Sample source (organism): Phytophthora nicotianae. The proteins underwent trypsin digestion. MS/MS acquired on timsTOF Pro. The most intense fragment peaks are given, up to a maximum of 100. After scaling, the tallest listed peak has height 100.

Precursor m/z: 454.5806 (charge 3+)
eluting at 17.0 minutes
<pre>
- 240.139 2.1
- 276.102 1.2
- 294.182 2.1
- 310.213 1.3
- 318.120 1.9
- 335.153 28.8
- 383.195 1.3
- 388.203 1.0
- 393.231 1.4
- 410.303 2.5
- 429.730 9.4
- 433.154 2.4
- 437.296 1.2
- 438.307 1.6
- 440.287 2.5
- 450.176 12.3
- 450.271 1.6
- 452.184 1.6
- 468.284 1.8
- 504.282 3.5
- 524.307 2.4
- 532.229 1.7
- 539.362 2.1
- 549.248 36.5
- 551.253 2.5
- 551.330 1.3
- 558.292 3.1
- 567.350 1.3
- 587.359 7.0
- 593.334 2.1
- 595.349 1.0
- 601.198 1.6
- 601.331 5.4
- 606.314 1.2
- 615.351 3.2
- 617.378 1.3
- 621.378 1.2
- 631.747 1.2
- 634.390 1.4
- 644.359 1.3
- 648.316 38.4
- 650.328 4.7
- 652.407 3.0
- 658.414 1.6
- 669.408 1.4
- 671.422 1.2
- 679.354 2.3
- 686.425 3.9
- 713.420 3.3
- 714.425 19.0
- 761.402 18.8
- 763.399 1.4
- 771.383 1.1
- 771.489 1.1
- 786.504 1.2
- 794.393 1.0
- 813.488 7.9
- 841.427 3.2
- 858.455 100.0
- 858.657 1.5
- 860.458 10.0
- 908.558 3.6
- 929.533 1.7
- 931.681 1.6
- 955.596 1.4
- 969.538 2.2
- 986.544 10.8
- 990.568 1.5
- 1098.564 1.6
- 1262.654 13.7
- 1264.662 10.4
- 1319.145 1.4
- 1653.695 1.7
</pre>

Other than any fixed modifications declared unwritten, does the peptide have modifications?
Yes, the peptide is modified: carbamidomethylation on C10.

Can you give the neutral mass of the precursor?
1360.720 Da, where the mass equals 3 times (m/z − 1.00728).

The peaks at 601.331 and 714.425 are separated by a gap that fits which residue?
The distance between the peaks is 113.094, which fits the residue mass of leucine or isoleucine (L/I), 113.084.

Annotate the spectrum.
m/z 310.213: internal-PIV
m/z 318.120: y2-NH3
m/z 335.153: y2
m/z 429.730: y7++
m/z 433.154: y3-NH3
m/z 438.307: internal-KPIV
m/z 450.176: y3
m/z 468.284: internal-EKPI
m/z 504.282: b4
m/z 524.307: internal-PIVVD
m/z 532.229: y4-NH3
m/z 549.248: y4
m/z 558.292: y9++
m/z 601.331: b5
m/z 648.316: y5
m/z 686.425: a6
m/z 714.425: b6
m/z 761.402: y6
m/z 813.488: b7
m/z 841.427: y7-NH3
m/z 858.455: y7
m/z 986.544: y8
m/z 1098.564: y9-NH3
m/z 1262.654: y10

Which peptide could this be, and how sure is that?
VFEKPIVVDC[Carbamidomethyl]R (firm)

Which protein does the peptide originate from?
Ribosomal protein L13 (AM587_10011751, W2JUG3), residues 2 to 12.

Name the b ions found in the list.
b4, b5, b6 and b7.

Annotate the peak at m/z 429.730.
m/z 429.730 is labelled y7++, which refers to the last 7 residues (PIVVDCR), charge 2+.